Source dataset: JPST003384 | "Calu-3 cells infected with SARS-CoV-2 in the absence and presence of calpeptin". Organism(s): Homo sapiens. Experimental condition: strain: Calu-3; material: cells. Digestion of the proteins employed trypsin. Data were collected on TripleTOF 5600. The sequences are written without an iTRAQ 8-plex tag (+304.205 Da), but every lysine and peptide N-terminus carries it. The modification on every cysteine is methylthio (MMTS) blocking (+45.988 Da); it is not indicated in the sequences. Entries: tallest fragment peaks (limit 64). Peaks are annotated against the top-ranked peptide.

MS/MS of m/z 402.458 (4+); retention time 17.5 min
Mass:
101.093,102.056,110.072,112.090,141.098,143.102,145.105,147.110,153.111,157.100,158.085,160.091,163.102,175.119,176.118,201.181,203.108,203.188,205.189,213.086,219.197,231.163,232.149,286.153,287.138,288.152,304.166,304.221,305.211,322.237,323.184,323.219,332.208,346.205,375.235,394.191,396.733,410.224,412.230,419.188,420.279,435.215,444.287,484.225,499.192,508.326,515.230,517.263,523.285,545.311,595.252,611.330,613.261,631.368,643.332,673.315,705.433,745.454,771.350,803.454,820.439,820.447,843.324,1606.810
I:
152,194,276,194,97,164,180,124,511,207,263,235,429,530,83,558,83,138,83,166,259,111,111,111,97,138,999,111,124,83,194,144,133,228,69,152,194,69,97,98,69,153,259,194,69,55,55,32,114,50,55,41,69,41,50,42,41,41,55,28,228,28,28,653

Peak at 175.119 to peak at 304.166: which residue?
For a gap of 129.047, the match is glutamate (E), with residue mass 129.043.

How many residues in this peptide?
Peptide length = 10 residues.

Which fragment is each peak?
304.166: y2, 1606.810: p, 175.119: y1, 346.205: b3^2, 102.056: Imm-E, 435.215: b8^3, 394.191: y6^2, 288.152: y4^2, 231.163: b1^2, 286.153: y2-H2O, 419.188: y3, 287.138: y2-NH3, 613.261: int. PDRDE, 643.332: b8-H2O^2, 820.447: b4

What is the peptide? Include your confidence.
1. RTEEPDRDER (0.99)

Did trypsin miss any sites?
The sequence shows 2: after R1 and R7.

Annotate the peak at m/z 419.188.
m/z 419.188 is y3: the last 3 residues (DER), charge 1+.

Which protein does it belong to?
Luc7-like protein 3 (LUC7L3, O95232), residues 237 to 246.